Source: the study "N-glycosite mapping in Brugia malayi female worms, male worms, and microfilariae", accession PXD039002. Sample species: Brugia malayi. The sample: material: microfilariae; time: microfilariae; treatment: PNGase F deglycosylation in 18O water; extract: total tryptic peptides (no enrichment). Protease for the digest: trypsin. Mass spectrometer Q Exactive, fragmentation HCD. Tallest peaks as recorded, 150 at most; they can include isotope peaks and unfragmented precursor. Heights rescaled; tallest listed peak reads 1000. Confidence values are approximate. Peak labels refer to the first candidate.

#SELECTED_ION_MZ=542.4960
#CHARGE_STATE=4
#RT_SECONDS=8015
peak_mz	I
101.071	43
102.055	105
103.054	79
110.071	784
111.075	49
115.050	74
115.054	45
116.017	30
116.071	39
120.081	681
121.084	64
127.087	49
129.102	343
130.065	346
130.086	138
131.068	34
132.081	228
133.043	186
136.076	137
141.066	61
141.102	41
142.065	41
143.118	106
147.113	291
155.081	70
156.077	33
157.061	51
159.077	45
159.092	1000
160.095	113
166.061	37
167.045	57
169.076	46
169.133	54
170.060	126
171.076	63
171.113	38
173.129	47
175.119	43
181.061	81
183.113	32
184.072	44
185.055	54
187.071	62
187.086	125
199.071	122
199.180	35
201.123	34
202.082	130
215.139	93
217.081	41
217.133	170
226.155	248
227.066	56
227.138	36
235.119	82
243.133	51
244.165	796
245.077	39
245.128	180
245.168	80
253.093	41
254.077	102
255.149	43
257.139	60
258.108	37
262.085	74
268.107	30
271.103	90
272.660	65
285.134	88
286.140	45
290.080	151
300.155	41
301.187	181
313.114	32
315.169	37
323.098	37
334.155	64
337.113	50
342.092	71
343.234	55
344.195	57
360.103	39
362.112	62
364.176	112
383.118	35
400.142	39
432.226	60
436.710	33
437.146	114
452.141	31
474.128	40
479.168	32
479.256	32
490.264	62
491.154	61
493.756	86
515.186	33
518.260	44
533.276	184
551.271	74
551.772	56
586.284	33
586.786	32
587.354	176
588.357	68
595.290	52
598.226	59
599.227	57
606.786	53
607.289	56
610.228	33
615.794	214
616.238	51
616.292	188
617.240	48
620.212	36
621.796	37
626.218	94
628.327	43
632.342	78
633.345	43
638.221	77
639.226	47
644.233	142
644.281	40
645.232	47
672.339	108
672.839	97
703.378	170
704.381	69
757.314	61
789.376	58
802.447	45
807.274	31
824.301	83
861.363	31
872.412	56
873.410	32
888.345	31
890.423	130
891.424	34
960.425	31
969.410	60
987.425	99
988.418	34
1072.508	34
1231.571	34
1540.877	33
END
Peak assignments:
Imm-W 159.092
y2 244.165
Imm-H 110.071
Imm-F 120.081
y1-18 129.102
y1 147.113
y2-18 226.155
y10^2 615.794
y10^2 isotope 616.292
Imm-C(cam) 133.043
internal PF 245.128
y5 587.354
internal PF-28 217.133
internal C[+57.0215]E 290.080
y1-17 130.086
b2 202.082
internal C[+57.0215]EF 437.146
Imm-W isotope 160.095
y11^2 672.339
Imm-E 102.055
y11^2 isotope 672.839
internal IE-28 215.139
internal FH 285.134
y8^2 493.756
b6 824.301
internal HP 235.119
y2 isotope 245.168
b5 638.221
internal C[+57.0215]E-28 262.085
y9^2 551.271
internal EDD-18 342.092
y5 isotope 588.357
internal FW 334.155
Imm-F isotope 121.084
b3 362.112
b4 491.154
internal FH-28 257.139
internal PFV 344.195
y10-18^2 isotope 607.289
internal ED-18 227.066
y9^2 isotope 551.772
y3 343.234
b2-17 185.055
y10-18^2 606.786
internal IE 243.133
Imm-H isotope 111.075
b5 isotope 639.226
b2-18 184.072
internal ED-28 217.081
b4-17 474.128
internal ED 245.077
internal EDD 360.103
y2-17 227.138
b5-18 620.212
a5 610.228
internal DDFH 515.186
b6-17 807.274
Likeliest peptide: SNC[+57.0215]EFWIEDDFHPFVPK (0.99)
Mods: carbamidomethylation on C3
Elemental formula: C101H135N23O29S
Calculated monoisotopic mass: 2165.9517 Da
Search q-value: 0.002
Source protein: Bm10631 (17DIII, Q71TT6)
Measured neutral mass: 2165.955 Da
Order not shown by the fragments: S1-N2, D10-H12, P13-F14